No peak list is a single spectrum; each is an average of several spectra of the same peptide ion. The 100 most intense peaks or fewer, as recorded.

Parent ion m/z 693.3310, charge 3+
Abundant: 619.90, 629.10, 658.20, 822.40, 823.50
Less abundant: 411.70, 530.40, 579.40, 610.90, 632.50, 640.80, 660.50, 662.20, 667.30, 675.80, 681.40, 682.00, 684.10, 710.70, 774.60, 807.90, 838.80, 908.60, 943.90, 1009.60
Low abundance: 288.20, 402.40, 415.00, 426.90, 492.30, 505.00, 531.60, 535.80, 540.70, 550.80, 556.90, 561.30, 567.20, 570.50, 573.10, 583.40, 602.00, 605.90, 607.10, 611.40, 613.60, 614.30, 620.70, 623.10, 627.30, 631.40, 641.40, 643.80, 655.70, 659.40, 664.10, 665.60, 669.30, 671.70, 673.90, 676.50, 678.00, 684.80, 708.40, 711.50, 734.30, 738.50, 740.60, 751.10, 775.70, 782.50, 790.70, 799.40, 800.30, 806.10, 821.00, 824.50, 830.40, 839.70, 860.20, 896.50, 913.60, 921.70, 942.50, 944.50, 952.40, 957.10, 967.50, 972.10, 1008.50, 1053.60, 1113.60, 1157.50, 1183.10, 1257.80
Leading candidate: ADRPEETPSSSVYEQNLR
Conf.: 0.99
Other possibilities: none
Elemental formula: C86H136N26O34 | Share of listed intensity explained: 45% | Bond coverage: 11 of 17 | Protein: Putative cation exchanger C521.04c (SPAC521.04c, Q9P7B3) | Protein positions: 23-40
Ion assignments: y2+ at 288.20 | y6++ at 411.70 | b9++ at 492.30 | y4+ at 530.40 | y4+ isotope at 531.60 | b10++ at 535.80 | b11++ at 579.40 | b12-H2O++ at 619.90 | b12++ at 629.10 | y11++ at 640.80 | y12-H2O++ at 682.00 | b13++ at 710.70 | b7+ at 799.40 | b7+ isotope at 800.30 | y6+ at 822.40 | y6+ isotope at 823.50 | b15++ at 838.80 | b8+ at 896.50 | b17-NH3++ or b17-H2O++ at 943.90 | b17++ at 952.40 | y8+ at 1008.50 | b11+ at 1157.50

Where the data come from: The sample analysed here came from Schizosaccharomyces pombe. Acquired with CID fragmentation. Expect fragment mass errors of up to 0.5 m/z.